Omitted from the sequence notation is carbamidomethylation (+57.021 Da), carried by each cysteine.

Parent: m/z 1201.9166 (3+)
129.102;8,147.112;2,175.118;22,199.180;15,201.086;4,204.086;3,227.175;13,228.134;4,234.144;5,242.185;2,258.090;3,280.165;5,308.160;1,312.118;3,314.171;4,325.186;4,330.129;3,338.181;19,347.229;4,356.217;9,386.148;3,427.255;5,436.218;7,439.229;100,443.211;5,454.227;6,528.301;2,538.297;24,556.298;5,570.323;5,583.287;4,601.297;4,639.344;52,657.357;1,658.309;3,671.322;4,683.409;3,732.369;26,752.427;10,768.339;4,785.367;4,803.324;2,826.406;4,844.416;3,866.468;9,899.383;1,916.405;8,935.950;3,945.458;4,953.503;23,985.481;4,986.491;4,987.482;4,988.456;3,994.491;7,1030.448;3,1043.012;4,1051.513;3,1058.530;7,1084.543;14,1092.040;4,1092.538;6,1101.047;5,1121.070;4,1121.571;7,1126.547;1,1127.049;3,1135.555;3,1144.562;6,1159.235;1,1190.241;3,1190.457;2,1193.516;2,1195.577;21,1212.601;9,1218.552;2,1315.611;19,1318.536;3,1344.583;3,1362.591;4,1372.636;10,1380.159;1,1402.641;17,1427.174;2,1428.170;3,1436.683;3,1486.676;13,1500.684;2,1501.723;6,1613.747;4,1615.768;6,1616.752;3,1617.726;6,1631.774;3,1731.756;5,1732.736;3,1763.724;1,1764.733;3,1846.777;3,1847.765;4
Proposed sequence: EPVQFKDCGSVDGVIKEVNVSPCPTQPCQLSK with an M+1 precursor
ID confidence: 90%
Mods: only the fixed ones | Calculated mass: 3601.7215 Da | Cleavages seen: 15 of 31 | Protein: NPC intracellular cholesterol transporter 2 (NPC2, P61916) | Species: Homo sapiens | Measured neutral mass: 3602.728 Da (M+1 peak) | Stretches of unproven order: E1-Q4, K6-D7, C8-D12, G13-I15, K16-V18, P24-Q26, P27-Q29
Peaks accounted for:
129.10: y1-H2O+
147.11: y1+
234.14: y2+
308.16: b3-H2O+
325.19: int PVQ
347.23: y3+
386.15: int QPC
436.22: b4-H2O+
454.23: b4+
583.29: b5-H2O+
601.30: b5+
658.31: y11++
732.37: y6+
826.41: b7-H2O+
844.42: b7+
935.95: b17-H2O++
985.48: b18-H2O++
986.49: y17++
994.49: b18++
1051.51: b19++
1058.53: y9+
1092.04: b20-H2O++
1092.54: b20-NH3++
1101.05: b20++
1121.07: y20++
1121.57: y20++ M+1
1135.56: b21-H2O++
1144.56: b21++
1195.58: precursor-H2O+++
1218.55: y10+
1315.61: y11+
1344.58: b12-H2O+
1362.59: b12+
1380.16: y25++
1402.64: y12+
1427.17: b26-H2O++
1500.68: b14-H2O+
1501.72: y13+
1613.75: b15-H2O+
1631.77: b15+

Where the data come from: The material is from Homo sapiens. Dissociation method: HCD.